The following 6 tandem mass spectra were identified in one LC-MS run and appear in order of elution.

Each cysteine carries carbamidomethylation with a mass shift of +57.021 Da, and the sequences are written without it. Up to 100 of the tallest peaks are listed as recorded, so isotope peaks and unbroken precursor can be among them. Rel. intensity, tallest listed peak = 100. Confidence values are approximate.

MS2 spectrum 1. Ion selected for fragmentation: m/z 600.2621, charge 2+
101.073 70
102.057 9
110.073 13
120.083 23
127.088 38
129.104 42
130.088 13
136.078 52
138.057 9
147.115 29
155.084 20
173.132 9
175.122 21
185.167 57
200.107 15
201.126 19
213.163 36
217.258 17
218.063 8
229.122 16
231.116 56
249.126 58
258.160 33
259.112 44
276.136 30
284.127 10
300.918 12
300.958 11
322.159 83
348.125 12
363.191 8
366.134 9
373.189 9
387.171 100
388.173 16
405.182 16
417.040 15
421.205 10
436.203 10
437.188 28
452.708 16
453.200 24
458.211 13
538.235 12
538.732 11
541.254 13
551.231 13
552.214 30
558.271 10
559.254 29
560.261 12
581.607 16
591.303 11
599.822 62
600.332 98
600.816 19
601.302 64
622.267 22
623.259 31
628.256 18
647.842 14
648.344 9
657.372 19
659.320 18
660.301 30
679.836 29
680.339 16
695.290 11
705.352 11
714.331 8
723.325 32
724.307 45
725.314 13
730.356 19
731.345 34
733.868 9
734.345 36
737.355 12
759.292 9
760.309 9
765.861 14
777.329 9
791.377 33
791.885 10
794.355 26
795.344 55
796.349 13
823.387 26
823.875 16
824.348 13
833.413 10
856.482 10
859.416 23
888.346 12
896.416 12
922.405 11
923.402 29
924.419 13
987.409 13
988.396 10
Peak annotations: b3-H2O (387.171) | y2 (322.159) | immonium Q (101.073) | a2 (249.126) | y7 (795.344) | y6 (724.307) | b2-H2O (259.112) | y7-CH4SO (731.345) | y2-CH4SO (258.160) | y5 (623.259) | y6-CH4SO (660.301) | y4 (552.214) | y8 (923.402) | b5-H2O (559.254) | y3 (437.188) | y8-H2O++ (453.200) | immonium F (120.083) | y1 (175.122) | b3-H2O M+1 (388.173) | b3 (405.182) | y7 M+1 (796.349) | b4-H2O (458.211) | y6 M+1 (725.314) | b5-H2O M+1 (560.261) | y7-H2O (777.329) | y3-CH4SO (373.189) | a1 (102.057)
Likeliest peptide: EFQATADN(+0.98)M(+15.99)R (confidence 0.99)
Modified residues: deamidation on N8 and oxidation on M9 | Theoretical neutral mass: 1198.4925 Da

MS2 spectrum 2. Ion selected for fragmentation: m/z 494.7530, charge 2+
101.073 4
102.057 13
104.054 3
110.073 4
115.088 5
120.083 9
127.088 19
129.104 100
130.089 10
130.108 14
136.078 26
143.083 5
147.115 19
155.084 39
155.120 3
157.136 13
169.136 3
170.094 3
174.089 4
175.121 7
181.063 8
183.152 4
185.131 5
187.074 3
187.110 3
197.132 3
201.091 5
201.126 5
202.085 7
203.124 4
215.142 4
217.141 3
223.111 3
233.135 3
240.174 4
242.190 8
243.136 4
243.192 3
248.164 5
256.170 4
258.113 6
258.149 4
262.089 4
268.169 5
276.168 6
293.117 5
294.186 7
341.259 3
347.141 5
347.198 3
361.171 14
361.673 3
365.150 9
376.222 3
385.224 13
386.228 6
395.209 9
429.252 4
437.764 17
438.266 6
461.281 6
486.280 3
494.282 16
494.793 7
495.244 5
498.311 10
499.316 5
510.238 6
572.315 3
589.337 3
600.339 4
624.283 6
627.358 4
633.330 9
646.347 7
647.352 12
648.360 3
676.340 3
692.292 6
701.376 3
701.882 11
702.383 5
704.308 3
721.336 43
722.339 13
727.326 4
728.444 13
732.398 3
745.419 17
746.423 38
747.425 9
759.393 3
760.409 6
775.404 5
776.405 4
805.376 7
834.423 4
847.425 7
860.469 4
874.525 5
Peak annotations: y6 (721.336) | b2 (155.084) | immonium Y (136.078) | a2 (127.088) | y6++ (361.171) | y6 M+1 (722.339) | y3 (395.209) | y1 (175.121) | y4 (510.238) | y5 (624.283) | b3 (268.169) | a3 (240.174) | y7 (834.423) | y6++ M+1 (361.673) | y6-NH3 (704.308)
Likeliest peptide: GPLPNN(+0.98)GYR (confidence 0.99)
Modified residues: deamidation on N6 | Theoretical neutral mass: 987.4774 Da

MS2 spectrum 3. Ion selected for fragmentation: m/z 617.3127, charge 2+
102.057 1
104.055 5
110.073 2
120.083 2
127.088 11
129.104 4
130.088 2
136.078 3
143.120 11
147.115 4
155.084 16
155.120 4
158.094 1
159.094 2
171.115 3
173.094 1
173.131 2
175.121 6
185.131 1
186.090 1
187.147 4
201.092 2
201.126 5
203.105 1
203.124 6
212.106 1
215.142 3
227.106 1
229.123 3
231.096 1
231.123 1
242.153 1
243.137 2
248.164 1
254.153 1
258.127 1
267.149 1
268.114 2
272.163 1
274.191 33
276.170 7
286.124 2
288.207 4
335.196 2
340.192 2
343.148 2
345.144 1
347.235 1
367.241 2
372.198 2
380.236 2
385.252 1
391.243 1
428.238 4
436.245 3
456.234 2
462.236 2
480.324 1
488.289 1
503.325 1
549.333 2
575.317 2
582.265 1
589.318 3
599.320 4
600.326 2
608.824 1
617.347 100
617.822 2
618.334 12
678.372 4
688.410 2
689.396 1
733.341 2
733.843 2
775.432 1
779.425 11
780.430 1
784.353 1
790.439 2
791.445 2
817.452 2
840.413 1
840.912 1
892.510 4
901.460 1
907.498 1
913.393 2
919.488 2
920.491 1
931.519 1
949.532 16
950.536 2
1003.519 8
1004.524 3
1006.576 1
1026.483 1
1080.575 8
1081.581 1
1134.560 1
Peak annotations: y9 (1003.519) | a2 (203.124) | y1 (175.121) | immonium M (104.055) | y9 M+1 (1004.524) | y5 (575.317) | y7 (817.452) | y4 (462.236) | y6 (688.410) | y10 (1134.560) | immonium E (102.057) | y1-NH3 (158.094)
Likeliest peptide: VMGEELLTGER (confidence 0.90)
Modified residues: none | Theoretical neutral mass: 1232.6071 Da

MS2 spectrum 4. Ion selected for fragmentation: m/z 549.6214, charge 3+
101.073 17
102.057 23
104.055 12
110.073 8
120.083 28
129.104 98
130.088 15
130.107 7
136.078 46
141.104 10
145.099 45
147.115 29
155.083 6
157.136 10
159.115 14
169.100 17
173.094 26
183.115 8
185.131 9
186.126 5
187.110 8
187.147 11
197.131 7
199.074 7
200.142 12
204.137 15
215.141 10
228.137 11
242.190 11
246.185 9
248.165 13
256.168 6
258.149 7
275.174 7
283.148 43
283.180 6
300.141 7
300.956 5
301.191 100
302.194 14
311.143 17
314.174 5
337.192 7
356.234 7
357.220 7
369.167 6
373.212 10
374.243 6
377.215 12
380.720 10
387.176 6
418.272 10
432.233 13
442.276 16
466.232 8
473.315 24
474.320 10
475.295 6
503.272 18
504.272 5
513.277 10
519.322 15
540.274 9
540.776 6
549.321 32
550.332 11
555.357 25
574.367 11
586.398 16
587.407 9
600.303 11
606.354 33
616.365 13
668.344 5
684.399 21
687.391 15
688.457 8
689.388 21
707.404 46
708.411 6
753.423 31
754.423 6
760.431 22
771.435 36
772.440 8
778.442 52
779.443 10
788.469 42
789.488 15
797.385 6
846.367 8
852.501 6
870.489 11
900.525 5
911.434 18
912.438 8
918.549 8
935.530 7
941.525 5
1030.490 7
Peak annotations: y3 (301.191) | y1-H2O (129.104) | a2 (145.099) | y1 (147.115) | immonium F (120.083) | b2 (173.094) | y5 (503.272) | immonium Q (101.073) | y7 (687.391) | y2 (204.137) | y1-NH3 (130.088) | y3 M+1 (302.194) | y4 (432.233) | immonium M (104.055) | immonium H (110.073) | b7 (846.367) | y2-NH3 (187.110) | y1-H2O M+1 (130.107) | int. AMP (300.141) | b9 (1030.490) | y3-H2O (283.180) | b2-H2O (155.083) | int. ALA (256.168) | y5 M+1 (504.272) | y2-H2O (186.126)
Likeliest peptide: TAQFHCTLALAMPGK at M+1 (confidence 0.99)
Modified residues: only the fixed ones | Theoretical neutral mass: 1644.8116 Da

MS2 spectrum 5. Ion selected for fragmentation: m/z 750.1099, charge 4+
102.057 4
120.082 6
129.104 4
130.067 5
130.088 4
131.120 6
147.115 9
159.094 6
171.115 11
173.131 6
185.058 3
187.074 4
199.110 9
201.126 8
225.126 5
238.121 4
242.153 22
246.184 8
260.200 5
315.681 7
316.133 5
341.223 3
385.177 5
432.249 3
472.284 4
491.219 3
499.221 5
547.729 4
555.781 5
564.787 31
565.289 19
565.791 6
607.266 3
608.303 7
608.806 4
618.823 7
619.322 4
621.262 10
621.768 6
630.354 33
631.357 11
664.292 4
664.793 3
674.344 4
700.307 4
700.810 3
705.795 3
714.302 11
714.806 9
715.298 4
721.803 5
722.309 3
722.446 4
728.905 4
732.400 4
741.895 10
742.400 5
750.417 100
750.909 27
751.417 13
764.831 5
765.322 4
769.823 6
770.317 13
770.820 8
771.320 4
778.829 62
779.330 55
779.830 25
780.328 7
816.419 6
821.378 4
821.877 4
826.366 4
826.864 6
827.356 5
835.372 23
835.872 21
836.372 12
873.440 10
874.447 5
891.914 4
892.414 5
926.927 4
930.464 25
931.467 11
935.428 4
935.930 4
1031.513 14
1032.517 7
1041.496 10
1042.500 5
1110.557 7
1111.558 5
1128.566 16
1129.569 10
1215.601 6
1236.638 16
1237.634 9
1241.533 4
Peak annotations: b14++ (778.829) | b14++ M+1 (779.330) | y6 (630.354) | y12++ (564.787) | y10 (930.464) | b14++ M+2 (779.830) | b15++ (835.372) | b15++ M+1 (835.872) | y12++ M+1 (565.289) | y12 (1128.566) | y11 (1031.513) | b14-NH3++ (770.317) | b15++ M+2 (836.372) | b13++ (714.302) | y6 M+1 (631.357) | y10 M+1 (931.467) | int. PT-CO (171.115) | y9 (873.440) | y12 M+1 (1129.569) | b12++ (621.262) | y1 (147.115) | b13++ M+1 (714.806) | int. PT (199.110) | b14-NH3++ M+1 (770.820) | int. LS (201.126) | y2 (246.184) | y13++ (608.303) | y6++ (315.681) | y11 M+1 (1032.517) | y12-H2O (1110.557) | b14++ M+3 (780.328) | immonium W (159.094) | y8 (816.419) | y13 (1215.601) | int. LS-CO (173.131) | b12++ M+1 (621.768) | b14-H2O++ (769.823) | y12++ M+2 (565.791) | immonium F (120.082) | b15-NH3++ (826.864) | y12-H2O M+1 (1111.558) | int. WE (316.133) | int. PTGGGE (499.221) | int. GEPT (385.177) | y9 M+1 (874.447) | b16++ M+1 (892.414) | y12-H2O++ (555.781) | b16++ (891.914) | immonium E (102.057) | y1-H2O (129.104) | b12 (1241.533) | y13++ M+1 (608.806) | int. GE (187.074) | b15-H2O++ (826.366) | b17++ (935.428) | y1-NH3 (130.088) | b17++ M+1 (935.930) | b14-NH3++ M+2 (771.320) | b11++ (547.729) | b13-NH3++ (705.795) | y4 (432.249)
Likeliest peptide: NN(+0.98)GGGHANHSFFWEILSPTGGGEPTGEVK (confidence 0.85); NNGGGHAN(+0.98)HSFFWEILSPTGGGEPTGEVK (confidence 0.05)
Positional isomers that this scan does not fully resolve.
Modified residues: deamidation on N2 | Theoretical neutral mass: 2996.3689 Da

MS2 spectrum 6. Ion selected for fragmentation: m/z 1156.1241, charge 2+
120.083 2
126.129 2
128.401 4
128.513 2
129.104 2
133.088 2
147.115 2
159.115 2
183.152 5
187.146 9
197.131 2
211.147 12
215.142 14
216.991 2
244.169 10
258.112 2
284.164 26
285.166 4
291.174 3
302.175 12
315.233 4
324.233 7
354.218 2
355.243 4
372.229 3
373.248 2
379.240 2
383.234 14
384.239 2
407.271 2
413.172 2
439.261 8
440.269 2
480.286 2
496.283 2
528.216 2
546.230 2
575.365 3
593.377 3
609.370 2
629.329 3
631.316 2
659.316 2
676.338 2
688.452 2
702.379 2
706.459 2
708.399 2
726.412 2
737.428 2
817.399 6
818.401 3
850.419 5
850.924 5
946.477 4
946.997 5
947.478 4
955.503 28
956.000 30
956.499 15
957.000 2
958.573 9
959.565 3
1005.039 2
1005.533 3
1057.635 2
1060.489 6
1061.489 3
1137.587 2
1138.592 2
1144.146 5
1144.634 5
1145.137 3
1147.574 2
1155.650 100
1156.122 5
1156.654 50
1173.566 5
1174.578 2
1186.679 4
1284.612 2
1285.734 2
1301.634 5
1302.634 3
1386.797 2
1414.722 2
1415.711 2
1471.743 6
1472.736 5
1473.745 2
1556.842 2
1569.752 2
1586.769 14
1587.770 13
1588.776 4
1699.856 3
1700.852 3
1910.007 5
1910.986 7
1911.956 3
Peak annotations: y17++ M+1 (956.000) | y17++ (955.503) | b3-H2O (284.164) | y17++ M+2 (956.499) | y14 (1586.769) | b4-H2O (383.234) | b2 (215.142) | y14 M+1 (1587.770) | b3 (302.175) | int. PL (211.147) | y2 (244.169) | a2 (187.146) | int. PLLN(+0.98) (439.261) | int. PLL (324.233) | y13 (1471.743) | y9 (1060.489) | y7 (817.399) | y17 (1910.007) | y13 M+1 (1472.736) | y17-NH3++ (946.997) | y10 (1173.566) | int. PL-CO (183.152) | y11 (1301.634) | y14 M+2 (1588.776) | b3-H2O M+1 (285.166) | y15 M+1 (1700.852) | y9 M+1 (1061.489) | y7 M+1 (818.401) | y11 M+1 (1302.634) | y18++ M+1 (1005.533) | y15 (1699.856) | y3 (372.229) | y5 (629.329) | b6-H2O (593.377) | int. PLLN(+0.98)GI (609.370) | b4-H2O M+1 (384.239) | y12 (1414.722) | y1-H2O (129.104) | int. PLLN(+0.98)G (496.283) | int. QE (258.112) | y10 M+1 (1174.578) | y17++ M+3 (957.000) | y1 (147.115) | y18++ (1005.039) | y13 M+2 (1473.745) | b5-H2O (480.286) | b7-H2O (706.459) | y3-H2O (354.218) | int. PLLN(+0.98) M+1 (440.269) | y14-NH3 (1569.752) | y11-NH3 (1284.612) | b2-H2O (197.131)
Likeliest peptide: TLSVPLLN(+0.98)GIQLNEGMQEQPK at M+1 (confidence 0.90)
Modified residues: deamidation on N8 | Theoretical neutral mass: 2309.1937 Da

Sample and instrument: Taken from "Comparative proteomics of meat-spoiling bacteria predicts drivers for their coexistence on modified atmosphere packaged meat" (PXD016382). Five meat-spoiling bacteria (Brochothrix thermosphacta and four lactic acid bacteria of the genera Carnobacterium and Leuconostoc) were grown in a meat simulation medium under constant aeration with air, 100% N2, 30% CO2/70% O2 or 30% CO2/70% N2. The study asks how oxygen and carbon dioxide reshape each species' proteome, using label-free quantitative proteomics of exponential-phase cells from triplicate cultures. Experimental condition: material: bacterial cells; medium: meat simulation medium; time: exponential growth phase. Cleavage enzyme: trypsin. Fragment spectra were generated by HCD and measured on Q Exactive HF-X.